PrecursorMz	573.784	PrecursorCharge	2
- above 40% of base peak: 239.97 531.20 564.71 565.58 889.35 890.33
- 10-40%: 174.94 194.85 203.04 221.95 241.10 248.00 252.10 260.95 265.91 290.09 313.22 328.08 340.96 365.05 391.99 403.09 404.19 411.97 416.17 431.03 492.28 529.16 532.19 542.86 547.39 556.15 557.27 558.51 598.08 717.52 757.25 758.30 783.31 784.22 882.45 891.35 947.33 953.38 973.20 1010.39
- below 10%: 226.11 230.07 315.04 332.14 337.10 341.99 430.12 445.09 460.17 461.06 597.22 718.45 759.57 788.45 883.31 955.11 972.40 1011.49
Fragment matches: y1 at 174.94, b2-H2O at 226.11, y2 at 290.09, b3-H2O at 340.96, y3 at 403.09, y3 13C at 404.19, b4-H2O at 411.97, b4 at 430.12, y4 at 531.20, y4 13C at 532.19, prec-H2O(2+) at 564.71, b5-H2O at 598.08, y6 at 788.45, b8-NH3 at 955.11, b8 at 972.40
Top hit: ENDAWKIDR
Estimated probability: 99%
Other possibilities: none close
Explained intensity: 28%; Backbone bonds with an ion: 6 of 8; Protein: Pyridoxine/pyridoxamine 5'-phosphate oxidase (pdxH, Q8X647); Position in protein: 207-215; Species: Escherichia coli; Neutral mass: 1145.553 Da

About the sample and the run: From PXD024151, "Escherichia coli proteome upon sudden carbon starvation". The material is from Escherichia coli. Sample details: material: cells. Proteolytic enzyme: trypsin. Mass spectrometer LTQ Orbitrap Elite, fragmentation CID. Low-resolution MS/MS; allow 0.5 m/z on fragment masses.